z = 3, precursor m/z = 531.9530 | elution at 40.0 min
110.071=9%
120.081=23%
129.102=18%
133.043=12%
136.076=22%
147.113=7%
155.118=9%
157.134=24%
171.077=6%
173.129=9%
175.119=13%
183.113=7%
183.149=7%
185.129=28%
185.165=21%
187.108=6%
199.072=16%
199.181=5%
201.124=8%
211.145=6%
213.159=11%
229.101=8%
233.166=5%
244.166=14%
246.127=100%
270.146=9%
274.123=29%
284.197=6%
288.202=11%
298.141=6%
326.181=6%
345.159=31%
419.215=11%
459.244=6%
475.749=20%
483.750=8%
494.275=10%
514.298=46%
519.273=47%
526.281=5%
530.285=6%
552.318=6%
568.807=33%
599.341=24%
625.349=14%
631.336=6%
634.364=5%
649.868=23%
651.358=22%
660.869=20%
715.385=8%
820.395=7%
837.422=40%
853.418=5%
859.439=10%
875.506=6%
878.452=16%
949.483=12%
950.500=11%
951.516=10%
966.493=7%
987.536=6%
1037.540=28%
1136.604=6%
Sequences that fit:
1. C(+57.02)LALVSLGEHPELR 99%
Modifications: carbamidomethylation on C1; Molecular formula: C69H116N20O21S; Theoretical neutral mass: 1592.8345 Da; Cleavages seen: 10 of 13; Measured neutral mass: 1592.837 Da; Order taken from the database: C1-L2, G8-E9, P11-E12
Peak labels:
110.071: imm. H
133.043: a1+
157.134: LA-CO internal
173.129: SL-CO internal
175.119: y1+
183.113: SL-H2O internal
185.129: LA internal
185.165: LV-CO internal
187.108: VS internal
201.124: SL internal
213.159: LV internal
246.127: a2+
274.123: b2+
284.197: ALV internal
288.202: y2+
326.181: y5++
345.159: b3+
419.215: y7++
514.298: y4+
519.273: y9++
526.281: parent-NH3+++
568.807: y10++
625.349: y11++
651.358: y5+
660.869: y12++
820.395: y7-NH3+
837.422: y7+
950.500: y8+
1037.540: y9+
1136.604: y10+

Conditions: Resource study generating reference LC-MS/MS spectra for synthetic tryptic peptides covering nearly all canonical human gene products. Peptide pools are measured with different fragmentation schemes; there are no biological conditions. The sample: run type: standard. For these spectra the fragmentation method was HCD. Origin: chemical peptide synthesis.